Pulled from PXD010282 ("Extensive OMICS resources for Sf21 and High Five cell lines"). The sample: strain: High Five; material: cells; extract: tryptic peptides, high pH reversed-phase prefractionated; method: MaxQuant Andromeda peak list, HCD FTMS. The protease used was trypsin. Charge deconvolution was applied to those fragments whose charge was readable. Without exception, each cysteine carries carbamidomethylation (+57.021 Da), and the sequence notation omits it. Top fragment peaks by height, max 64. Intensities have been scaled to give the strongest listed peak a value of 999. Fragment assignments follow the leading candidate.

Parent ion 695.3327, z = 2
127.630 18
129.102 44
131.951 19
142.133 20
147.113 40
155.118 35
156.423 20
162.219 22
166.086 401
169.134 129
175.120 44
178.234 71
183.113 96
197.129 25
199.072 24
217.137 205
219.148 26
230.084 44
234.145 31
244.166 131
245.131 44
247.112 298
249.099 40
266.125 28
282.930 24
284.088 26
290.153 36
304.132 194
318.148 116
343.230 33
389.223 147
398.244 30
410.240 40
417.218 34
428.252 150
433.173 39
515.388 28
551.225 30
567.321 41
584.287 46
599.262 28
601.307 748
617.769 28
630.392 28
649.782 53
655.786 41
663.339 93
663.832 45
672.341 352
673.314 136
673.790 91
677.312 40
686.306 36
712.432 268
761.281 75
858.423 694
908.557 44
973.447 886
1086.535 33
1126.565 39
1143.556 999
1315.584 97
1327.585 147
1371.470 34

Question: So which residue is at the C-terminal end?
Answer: R (arginine).

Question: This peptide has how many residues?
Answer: Peptide length = 12 residues.

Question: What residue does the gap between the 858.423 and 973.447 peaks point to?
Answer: Delta = 115.024; match: aspartate (D) (residue mass 115.027).

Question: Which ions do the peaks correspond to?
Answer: 175.120 (y1 +R), 601.307 (y5), 672.341 (y6 +A), 858.423 (y7 +W), 973.447 (y8 +D), 1086.535 (y9 +I), 1143.556 (y10 +G), 247.112 (b2 +VM(ox)), 304.132 (b3 +G), 417.218 (b4 +I), 183.113 (b2-CH4SO), 389.223 (a4), 663.339 (parent-CH4SO 2+), 318.148 (int. M(ox)GI), 433.173 (int. M(ox)GID)

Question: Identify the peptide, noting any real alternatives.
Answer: VM(ox)GIDWAPNTNR - 0.99

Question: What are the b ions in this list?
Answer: b2, b3 and b4.

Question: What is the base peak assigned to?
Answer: Peak m/z 1143.556 -> y10: the last 10 residues (GIDWAPNTNR), charge 1+.